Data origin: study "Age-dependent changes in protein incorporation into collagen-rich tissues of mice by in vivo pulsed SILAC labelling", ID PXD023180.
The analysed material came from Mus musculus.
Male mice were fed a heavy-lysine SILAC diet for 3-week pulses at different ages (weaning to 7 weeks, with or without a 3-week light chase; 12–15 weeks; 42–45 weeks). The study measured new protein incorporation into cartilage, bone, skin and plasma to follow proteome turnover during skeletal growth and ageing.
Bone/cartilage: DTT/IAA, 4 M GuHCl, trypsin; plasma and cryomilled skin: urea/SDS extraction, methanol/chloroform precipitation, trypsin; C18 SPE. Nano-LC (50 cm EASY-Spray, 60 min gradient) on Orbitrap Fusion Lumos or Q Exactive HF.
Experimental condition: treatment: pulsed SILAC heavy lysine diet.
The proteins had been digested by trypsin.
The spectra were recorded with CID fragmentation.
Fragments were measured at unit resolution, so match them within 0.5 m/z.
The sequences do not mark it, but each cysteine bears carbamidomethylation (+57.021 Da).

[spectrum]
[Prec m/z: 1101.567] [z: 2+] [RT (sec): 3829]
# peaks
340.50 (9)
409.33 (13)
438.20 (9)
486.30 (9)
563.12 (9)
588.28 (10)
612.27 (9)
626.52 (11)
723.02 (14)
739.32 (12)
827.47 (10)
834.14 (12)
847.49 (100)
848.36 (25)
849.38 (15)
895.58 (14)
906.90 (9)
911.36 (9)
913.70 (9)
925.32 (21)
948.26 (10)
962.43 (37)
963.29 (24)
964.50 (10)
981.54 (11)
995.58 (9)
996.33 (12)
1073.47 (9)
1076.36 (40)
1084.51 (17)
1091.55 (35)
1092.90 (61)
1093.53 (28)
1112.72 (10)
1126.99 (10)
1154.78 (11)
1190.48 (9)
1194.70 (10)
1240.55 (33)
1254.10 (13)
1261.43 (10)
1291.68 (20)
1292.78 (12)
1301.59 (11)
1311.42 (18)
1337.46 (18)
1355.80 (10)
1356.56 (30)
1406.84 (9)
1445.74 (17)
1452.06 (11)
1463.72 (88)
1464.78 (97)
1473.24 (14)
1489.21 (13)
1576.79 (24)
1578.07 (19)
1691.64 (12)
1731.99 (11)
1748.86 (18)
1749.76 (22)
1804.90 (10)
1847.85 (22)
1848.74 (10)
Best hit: QILVGDIGDTVEDPYTSFVK[Label:13C(6)]
Conf.: 99%
PTMs: a heavy SILAC label on K20; Elemental formula: C93[13C]6H154N22O34; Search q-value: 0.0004; From protein: Cofilin-2 (Cfl2, P45591); Protein's organism: Mus musculus; Measured neutral mass: 2201.119 Da
Annotation:
y4: 486.30
y7 +PYT: 847.49
y8 +D: 962.43
y9 +E: 1091.55
y10 +V: 1190.48
y11 +T: 1291.68
y12 +D: 1406.84
y13 +G: 1463.72
y14 +I: 1576.79
y16 +GD: 1748.86
y17 +V: 1847.85
b6: 626.52
b7 +I: 739.32
b9 +GD: 911.36
b12 +TVE: 1240.55
b13 +D: 1355.80
y9-18: 1073.47
y13-18: 1445.74
b10-17: 995.58
precursor-18(2+): 1092.90
y7 M+1: 848.36
y8 M+1: 963.29
y11 M+1: 1292.78
y13 M+1: 1464.78
y16 M+1: 1749.76
y17 M+1: 1848.74